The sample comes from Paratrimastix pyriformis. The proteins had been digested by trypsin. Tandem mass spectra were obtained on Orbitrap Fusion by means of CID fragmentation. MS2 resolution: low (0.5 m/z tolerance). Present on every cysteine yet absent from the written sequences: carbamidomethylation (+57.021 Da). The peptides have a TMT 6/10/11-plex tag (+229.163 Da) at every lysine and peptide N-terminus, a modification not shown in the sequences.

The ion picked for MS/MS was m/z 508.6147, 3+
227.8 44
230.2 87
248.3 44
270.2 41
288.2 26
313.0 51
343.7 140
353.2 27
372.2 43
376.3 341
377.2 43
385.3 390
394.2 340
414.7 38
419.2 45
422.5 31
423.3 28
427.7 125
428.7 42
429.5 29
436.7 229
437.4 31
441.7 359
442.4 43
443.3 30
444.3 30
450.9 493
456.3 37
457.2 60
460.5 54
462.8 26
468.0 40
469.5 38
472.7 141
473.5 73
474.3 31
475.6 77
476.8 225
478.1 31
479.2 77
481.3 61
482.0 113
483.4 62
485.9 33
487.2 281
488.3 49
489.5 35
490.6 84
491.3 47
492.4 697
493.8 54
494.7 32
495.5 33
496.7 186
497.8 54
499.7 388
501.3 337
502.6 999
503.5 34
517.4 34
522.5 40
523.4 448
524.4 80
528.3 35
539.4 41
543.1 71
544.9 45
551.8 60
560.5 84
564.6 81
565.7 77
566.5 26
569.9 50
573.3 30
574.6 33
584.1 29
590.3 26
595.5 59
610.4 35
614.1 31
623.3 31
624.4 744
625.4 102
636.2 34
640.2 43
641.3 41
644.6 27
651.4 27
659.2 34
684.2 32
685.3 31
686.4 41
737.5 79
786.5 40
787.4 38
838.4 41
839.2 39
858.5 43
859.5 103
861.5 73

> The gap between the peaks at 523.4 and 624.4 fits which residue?
They sit 101.0 apart, and that matches threonine (T) (residue mass 101.0).

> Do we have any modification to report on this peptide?
Yes. Present: oxidation on M4.

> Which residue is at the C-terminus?
Residue: lysine (K).

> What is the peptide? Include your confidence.
DHGM(ox)TLTFK, probability 99%

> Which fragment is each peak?
b4^2+	343.7
y1	376.3
y1 isotope	377.2
b5-18^2+	385.3
b5^2+ or y8^3+	394.2
b6-18^2+	441.7
b6^2+	450.9
b2	482.0
b7-18^2+	492.4
b7^2+	501.3
p-18^3+	502.6
y2	523.4
y2 isotope	524.4
y3	624.4
y3 isotope	625.4
b4	686.4
y4	737.5

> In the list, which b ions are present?
b2, b4, b6 and b7.